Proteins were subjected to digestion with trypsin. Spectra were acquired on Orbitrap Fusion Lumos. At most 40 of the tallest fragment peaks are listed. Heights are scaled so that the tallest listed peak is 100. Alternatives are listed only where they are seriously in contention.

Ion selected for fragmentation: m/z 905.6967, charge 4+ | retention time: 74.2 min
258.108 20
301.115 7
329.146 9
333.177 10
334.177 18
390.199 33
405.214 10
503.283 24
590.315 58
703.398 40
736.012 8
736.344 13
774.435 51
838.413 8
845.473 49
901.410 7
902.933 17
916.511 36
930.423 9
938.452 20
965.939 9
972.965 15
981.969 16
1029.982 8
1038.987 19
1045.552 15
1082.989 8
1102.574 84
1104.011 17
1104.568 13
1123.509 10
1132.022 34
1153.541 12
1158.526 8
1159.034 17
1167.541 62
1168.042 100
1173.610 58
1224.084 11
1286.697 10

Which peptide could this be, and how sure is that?
1. GIYAAGNQLHVHDLADEASNEGAIAGEAAALSLGGEK (0.99)

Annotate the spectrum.
- y(3), 333.177
- y(4), 390.199
- y(5), 503.283
- y(6), 590.315
- y(7), 703.398
- y(8), 774.435
- y(9), 845.473
- y(10), 916.511
- y(11), 1045.552
- y(12), 1102.574
- y(13), 1173.610
- y(14), 1286.697
- b(3), 334.177
- b(4), 405.214
- b(16)(2+), 838.413
- b(17)(2+), 902.933
- b(18)(2+), 938.452
- b(19)(2+), 981.969
- b(20)(2+), 1038.987
- b(21)(3+), 736.012
- b(22)(2+), 1132.022
- b(23)(2+), 1167.541
- b(24)(2+), 1224.084
- b(20)-H2O(2+), 1029.982
- b(22)-NH3(2+), 1123.509
- b(23)-H2O(2+), 1158.526
- b(23)-NH3(2+), 1159.034
- int. EGA, 258.108
- int. NEG, 301.115
- int. AGEA, 329.146
- b(21)(3+)+i, 736.344
- b(23)(2+)+i, 1168.042

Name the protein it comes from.
NAD(FAD)-dependent dehydrogenase, putative (EHI_099700, C4M6H3), residues 809 to 845 (not unique: other genes encoding it, 1).

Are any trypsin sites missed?
Count: 0.